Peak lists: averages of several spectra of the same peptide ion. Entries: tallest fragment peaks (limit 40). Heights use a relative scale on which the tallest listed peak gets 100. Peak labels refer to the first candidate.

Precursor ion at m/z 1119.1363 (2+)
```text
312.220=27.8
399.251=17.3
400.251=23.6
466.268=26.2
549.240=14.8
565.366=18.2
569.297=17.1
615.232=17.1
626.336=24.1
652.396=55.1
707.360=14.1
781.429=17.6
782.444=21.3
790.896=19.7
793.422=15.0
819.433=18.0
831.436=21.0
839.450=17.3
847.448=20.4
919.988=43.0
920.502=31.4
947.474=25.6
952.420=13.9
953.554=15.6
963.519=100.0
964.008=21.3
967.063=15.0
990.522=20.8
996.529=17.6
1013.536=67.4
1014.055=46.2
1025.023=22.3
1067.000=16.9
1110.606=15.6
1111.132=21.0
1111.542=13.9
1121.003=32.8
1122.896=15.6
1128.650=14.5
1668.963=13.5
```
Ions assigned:
963.519  y19^2
1013.536  y9-H2O
652.396  b7
919.988  y18^2
920.502  y18^2 iso1
312.220  b3
964.008  y19^2 iso1
819.433  y7
781.429  b8
399.251  b4
569.297  y5
1110.606  prec-NH3^2
793.422  y15^2
1128.650  y10
1668.963  b17
Best candidate: IVVSPGVEGISAPLVLHGHDLK (prob. 90%)
Modifications: none
Theoretical neutral mass: 2236.2580 Da
Cleavages seen: 7 of 21
Order not shown by the fragments: I1-V3, P5-V7, G9-A12, P13-V15, L16-H17, G18-K22

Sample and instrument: The analysed material came from Zea mays. Fragmented using CID.